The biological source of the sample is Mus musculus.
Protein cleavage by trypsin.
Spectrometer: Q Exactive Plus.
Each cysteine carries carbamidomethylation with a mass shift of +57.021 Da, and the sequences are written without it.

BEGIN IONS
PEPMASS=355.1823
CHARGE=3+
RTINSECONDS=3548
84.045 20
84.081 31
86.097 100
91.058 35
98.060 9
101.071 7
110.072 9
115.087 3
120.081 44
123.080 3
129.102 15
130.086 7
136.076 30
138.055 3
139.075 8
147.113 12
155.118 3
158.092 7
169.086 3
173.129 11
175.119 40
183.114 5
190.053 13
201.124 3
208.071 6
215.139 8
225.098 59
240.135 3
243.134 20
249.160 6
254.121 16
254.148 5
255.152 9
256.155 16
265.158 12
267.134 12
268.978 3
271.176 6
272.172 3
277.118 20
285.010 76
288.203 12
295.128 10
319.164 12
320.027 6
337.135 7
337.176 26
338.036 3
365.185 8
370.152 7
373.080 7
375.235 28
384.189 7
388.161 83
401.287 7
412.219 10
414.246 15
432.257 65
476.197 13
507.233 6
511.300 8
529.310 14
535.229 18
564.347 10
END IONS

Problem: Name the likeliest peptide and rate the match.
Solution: SHYFPGSLR (confidence 99%)

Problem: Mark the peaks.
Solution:
175.119  y1
288.203  y2
375.235  y3
432.257  y4
529.310  y5
265.158  y5^2+
225.098  b2
388.161  b3
535.229  b4
158.092  y1-NH3
271.176  y2-NH3
414.246  y4-H2O
511.300  y5-H2O
256.155  y5-H2O^2+
370.152  b3-H2O
507.233  a4
173.129  internal SL-CO
183.114  internal SL-H2O
201.124  internal SL
86.097  imm L/I
110.072  imm H
120.081  imm F
136.076  imm Y

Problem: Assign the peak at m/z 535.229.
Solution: m/z: 535.229 | Ion: b4 | Description: the first 4 residues (SHYF), charge 1+

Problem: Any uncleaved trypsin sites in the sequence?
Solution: None were missed.